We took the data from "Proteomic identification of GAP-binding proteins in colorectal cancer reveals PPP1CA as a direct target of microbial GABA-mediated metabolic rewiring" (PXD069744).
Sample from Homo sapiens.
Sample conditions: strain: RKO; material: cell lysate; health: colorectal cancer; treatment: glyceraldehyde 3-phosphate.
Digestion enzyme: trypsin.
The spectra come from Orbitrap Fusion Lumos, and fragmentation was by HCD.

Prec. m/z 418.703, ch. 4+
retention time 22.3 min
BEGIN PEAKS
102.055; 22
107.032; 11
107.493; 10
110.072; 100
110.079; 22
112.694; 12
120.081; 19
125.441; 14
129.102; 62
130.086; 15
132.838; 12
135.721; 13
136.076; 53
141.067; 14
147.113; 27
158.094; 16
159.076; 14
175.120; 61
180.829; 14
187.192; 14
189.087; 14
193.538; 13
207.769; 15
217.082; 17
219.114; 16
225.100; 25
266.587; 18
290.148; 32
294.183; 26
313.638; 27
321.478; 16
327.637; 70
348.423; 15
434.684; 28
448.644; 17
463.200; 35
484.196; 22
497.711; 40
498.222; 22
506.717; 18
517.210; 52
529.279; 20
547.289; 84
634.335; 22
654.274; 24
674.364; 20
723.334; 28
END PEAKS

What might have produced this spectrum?
HSQ(+0.98)YHVDGSLEKDR - 95%

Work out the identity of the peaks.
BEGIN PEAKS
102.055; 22 [immonium E]
107.032; 11 [none]
107.493; 10 [none]
110.072; 100 [immonium H]
110.079; 22 [none]
112.694; 12 [none]
120.081; 19 [none]
125.441; 14 [none]
129.102; 62 [none]
130.086; 15 [none]
132.838; 12 [none]
135.721; 13 [none]
136.076; 53 [immonium Y]
141.067; 14 [none]
147.113; 27 [none]
158.094; 16 [y(1)-NH3]
159.076; 14 [none]
175.120; 61 [y(1)]
180.829; 14 [none]
187.192; 14 [none]
189.087; 14 [internal-SQ(+0.98)-CO]
193.538; 13 [none]
207.769; 15 [none]
217.082; 17 [internal-SQ(+0.98)]
219.114; 16 [none]
225.100; 25 [b(2)]
266.587; 18 [none]
290.148; 32 [y(2)]
294.183; 26 [none]
313.638; 27 [none]
321.478; 16 [none]
327.637; 70 [b(5) 2+]
348.423; 15 [none]
434.684; 28 [b(7) 2+]
448.644; 17 [none]
463.200; 35 [b(8) 2+]
484.196; 22 [none]
497.711; 40 [b(9)-H2O 2+]
498.222; 22 [none]
506.717; 18 [b(9) 2+]
517.210; 52 [b(4)]
529.279; 20 [y(4)-H2O]
547.289; 84 [y(4)]
634.335; 22 [none]
654.274; 24 [b(5)]
674.364; 20 [none]
723.334; 28 [none]
END PEAKS

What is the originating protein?
Serine/threonine-protein phosphatase PGAM5, mitochondrial (PGAM5, Q96HS1), residues 105 to 118.

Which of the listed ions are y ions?
y1, y2 and y4.

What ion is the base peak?
You are looking at immonium H at m/z 110.072, which corresponds to the immonium ion of histidine.